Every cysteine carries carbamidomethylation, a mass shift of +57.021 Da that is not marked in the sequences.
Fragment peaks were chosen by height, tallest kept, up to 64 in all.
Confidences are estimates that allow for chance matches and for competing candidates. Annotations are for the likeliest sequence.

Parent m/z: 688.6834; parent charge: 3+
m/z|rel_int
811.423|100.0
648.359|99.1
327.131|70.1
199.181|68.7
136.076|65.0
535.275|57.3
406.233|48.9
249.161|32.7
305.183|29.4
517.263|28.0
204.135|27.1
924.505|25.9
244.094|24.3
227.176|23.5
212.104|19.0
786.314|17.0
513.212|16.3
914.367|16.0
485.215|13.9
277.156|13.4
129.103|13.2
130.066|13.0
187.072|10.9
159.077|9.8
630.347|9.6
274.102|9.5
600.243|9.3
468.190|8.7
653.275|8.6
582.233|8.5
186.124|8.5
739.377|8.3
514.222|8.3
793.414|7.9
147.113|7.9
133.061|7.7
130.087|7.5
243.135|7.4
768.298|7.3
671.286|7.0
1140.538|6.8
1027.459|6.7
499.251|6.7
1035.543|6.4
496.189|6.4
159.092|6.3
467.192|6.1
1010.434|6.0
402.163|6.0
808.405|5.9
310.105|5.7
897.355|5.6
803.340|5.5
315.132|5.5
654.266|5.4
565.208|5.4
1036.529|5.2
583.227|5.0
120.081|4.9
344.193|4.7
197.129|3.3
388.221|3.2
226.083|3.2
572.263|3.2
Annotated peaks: y1 +K = 147.113; y2 +G = 204.135; y3 +T = 305.183; y4 +T = 406.233; y5 +E = 535.275; y6 +L = 648.359; y7 +Y = 811.423; y8 +L = 924.505; b2 +LL = 227.176; b6 = 739.377; b10 = 1140.538; y1-18 = 129.103; y1-17 = 130.087; y2-18 = 186.124; y4-18 = 388.221; y5-18 = 517.263; y6-18 = 630.347; y7-18 = 793.414; y9-17 = 1035.543; b7-18 = 808.405; a2 = 199.181; internal-SA = 159.077; internal-AD = 187.072; internal-PN = 212.104; internal-LE = 243.135; internal-DQ = 244.094; internal-LY-28 = 249.161; internal-LY = 277.156; internal-ADQ = 315.132; internal-PND = 327.131; internal-SADQ = 402.163; internal-PNDW = 513.212; internal-PNDWS = 600.243; internal-PNDWSA = 671.286; imm Y = 136.076; imm W = 159.092
Peptide candidates: {"LLPNDWSADQLYLETTGK": "near certain"}
Calculated monoisotopic mass: 2063.0211 Da
Precursor mass error: +3.5 ppm
Matched intensity: 81%
Organism: Homo sapiens
Precursor neutral mass: 2063.028 Da

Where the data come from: In terms of species, the sample is from Homo sapiens. Digestion enzyme: trypsin. Tandem mass spectra were obtained by HCD.